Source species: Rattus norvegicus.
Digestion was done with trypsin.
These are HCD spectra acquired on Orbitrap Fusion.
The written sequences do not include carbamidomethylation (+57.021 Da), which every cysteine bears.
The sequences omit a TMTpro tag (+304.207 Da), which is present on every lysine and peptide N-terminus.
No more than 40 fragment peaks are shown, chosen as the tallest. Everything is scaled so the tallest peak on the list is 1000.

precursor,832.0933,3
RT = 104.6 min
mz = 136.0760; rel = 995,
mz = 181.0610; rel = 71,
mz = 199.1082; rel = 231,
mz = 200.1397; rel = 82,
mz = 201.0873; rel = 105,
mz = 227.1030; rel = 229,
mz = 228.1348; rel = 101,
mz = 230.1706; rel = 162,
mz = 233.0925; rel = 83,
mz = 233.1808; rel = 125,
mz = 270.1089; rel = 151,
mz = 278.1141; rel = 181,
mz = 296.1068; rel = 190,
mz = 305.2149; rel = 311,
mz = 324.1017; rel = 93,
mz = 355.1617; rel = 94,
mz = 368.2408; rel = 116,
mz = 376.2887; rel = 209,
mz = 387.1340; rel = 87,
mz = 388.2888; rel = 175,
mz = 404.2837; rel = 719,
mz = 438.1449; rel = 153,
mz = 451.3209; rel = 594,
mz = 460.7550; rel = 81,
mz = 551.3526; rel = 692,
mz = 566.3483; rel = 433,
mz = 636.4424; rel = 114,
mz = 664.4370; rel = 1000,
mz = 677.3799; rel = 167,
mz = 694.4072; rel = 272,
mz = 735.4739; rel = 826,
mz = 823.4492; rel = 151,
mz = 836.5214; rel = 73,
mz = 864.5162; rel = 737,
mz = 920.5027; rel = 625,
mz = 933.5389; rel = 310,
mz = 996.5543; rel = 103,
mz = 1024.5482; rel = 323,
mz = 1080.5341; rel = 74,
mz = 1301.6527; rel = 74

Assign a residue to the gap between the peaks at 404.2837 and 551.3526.
Taking the difference yields 147.0689, in agreement with phenylalanine (F), residue mass 147.0684.

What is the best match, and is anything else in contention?
VFLAECYNLCPEQDK
P(correct): 99%

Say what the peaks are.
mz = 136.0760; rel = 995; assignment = immonium Y,
mz = 181.0610; rel = 71; assignment = none,
mz = 199.1082; rel = 231; assignment = int PE-CO,
mz = 200.1397; rel = 82; assignment = int NL-CO,
mz = 201.0873; rel = 105; assignment = int AE,
mz = 227.1030; rel = 229; assignment = int PE,
mz = 228.1348; rel = 101; assignment = int NL,
mz = 230.1706; rel = 162; assignment = none,
mz = 233.0925; rel = 83; assignment = none,
mz = 233.1808; rel = 125; assignment = none,
mz = 270.1089; rel = 151; assignment = none,
mz = 278.1141; rel = 181; assignment = int YN,
mz = 296.1068; rel = 190; assignment = int CY-CO,
mz = 305.2149; rel = 311; assignment = tag ion,
mz = 324.1017; rel = 93; assignment = int CY,
mz = 355.1617; rel = 94; assignment = int PEQ,
mz = 368.2408; rel = 116; assignment = none,
mz = 376.2887; rel = 209; assignment = a1,
mz = 387.1340; rel = 87; assignment = int CPE,
mz = 388.2888; rel = 175; assignment = none,
mz = 404.2837; rel = 719; assignment = b1,
mz = 438.1449; rel = 153; assignment = int CYN,
mz = 451.3209; rel = 594; assignment = y1,
mz = 460.7550; rel = 81; assignment = y5^2,
mz = 551.3526; rel = 692; assignment = b2,
mz = 566.3483; rel = 433; assignment = y2,
mz = 636.4424; rel = 114; assignment = a3,
mz = 664.4370; rel = 1000; assignment = b3,
mz = 677.3799; rel = 167; assignment = y3-NH3,
mz = 694.4072; rel = 272; assignment = y3,
mz = 735.4739; rel = 826; assignment = b4,
mz = 823.4492; rel = 151; assignment = y4,
mz = 836.5214; rel = 73; assignment = a5,
mz = 864.5162; rel = 737; assignment = b5,
mz = 920.5027; rel = 625; assignment = y5,
mz = 933.5389; rel = 310; assignment = none,
mz = 996.5543; rel = 103; assignment = a6,
mz = 1024.5482; rel = 323; assignment = b6,
mz = 1080.5341; rel = 74; assignment = y6,
mz = 1301.6527; rel = 74; assignment = b8

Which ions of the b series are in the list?
b1, b2, b3, b4, b5, b6 and b8.